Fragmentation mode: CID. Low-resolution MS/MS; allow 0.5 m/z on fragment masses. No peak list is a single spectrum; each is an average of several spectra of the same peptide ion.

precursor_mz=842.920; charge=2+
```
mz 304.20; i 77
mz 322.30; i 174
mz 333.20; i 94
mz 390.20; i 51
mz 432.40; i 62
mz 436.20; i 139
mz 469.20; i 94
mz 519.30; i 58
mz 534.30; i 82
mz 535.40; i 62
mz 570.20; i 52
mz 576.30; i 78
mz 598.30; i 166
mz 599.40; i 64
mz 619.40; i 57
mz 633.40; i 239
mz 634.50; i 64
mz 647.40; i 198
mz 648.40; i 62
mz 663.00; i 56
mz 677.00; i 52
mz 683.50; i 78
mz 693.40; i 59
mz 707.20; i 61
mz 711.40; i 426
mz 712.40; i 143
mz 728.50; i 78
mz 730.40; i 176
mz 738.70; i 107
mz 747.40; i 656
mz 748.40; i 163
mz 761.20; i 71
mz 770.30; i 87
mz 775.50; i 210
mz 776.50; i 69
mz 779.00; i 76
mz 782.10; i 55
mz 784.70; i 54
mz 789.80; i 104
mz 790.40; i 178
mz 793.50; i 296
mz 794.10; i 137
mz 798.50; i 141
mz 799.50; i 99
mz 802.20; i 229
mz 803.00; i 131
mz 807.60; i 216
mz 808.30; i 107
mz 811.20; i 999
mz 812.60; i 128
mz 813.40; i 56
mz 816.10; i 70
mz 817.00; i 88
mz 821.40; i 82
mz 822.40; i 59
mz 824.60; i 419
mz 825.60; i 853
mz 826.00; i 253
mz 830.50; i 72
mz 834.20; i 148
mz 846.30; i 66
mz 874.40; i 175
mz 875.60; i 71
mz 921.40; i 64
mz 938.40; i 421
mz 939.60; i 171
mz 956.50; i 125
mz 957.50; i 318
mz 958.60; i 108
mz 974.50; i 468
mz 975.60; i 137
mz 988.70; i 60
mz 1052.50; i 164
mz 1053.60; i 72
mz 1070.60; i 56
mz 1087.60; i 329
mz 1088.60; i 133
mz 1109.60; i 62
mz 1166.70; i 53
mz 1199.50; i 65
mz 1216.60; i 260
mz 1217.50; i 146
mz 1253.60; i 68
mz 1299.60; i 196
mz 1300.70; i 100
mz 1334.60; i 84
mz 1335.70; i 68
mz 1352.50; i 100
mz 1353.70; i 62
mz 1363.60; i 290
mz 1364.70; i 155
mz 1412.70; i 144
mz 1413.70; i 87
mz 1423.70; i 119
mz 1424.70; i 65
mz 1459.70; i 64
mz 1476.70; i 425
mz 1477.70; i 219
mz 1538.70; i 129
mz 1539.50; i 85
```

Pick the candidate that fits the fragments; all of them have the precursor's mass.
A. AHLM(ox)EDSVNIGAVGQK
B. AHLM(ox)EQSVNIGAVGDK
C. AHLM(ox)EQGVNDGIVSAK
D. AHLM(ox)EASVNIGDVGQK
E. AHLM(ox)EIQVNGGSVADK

Candidate E, AHLM(ox)EIQVNGGSVADK. Matched b and y ion counts: 13 for A, 17 for B, 12 for C, 15 for D and 28 for E.

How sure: confident
Interpreted peaks:
- y(3)+, 333.20
- y(4)+, 432.40
- y(5)+, 519.30
- y(6)+, 576.30
- y(7)+, 633.40
- y(8)+, 747.40
- y(9)+, 846.30
- y(10)+, 974.50
- y(11)+, 1087.60
- y(12)+, 1216.60
- y(13)+, 1363.60
- y(14)+, 1476.70
- y(15)++, 807.60
- b(3)+, 322.30
- b(4)+, 469.20
- b(5)+, 598.30
- b(6)+, 711.40
- b(8)+, 938.40
- b(9)+, 1052.50
- b(10)+, 1109.60
- b(11)+, 1166.70
- b(12)+, 1253.60
- b(14)+, 1423.70
- b(15)+, 1538.70
- y(10)-H2O+, 956.50
- y(10)-NH3+, 957.50
- y(11)-NH3+, 1070.60
- y(14)-NH3+, 1459.70
- b(3)-H2O+, 304.20
- b(6)-H2O+, 693.40
- b(7)-H2O+, 821.40
- b(8)-NH3+, 921.40
- b(13)-H2O+, 1334.60
- a(5)+, 570.20
- a(6)+, 683.50
- prec-H2O++, 834.20
- b(5)+ M+1, 599.40
- y(7)+ M+1, 634.50
- b(6)+ M+1, 712.40
- y(8)+ M+1, 748.40
- b(8)+ M+1, 939.60
- y(10)-NH3+ M+1, 958.60
- y(10)+ M+1, 975.60
- b(9)+ M+1, 1053.60
- y(11)+ M+1, 1088.60
- y(12)+ M+1, 1217.50
- y(13)+ M+1, 1364.70
- b(14)+ M+1, 1424.70
- y(14)+ M+1, 1477.70
- b(15)+ M+1, 1539.50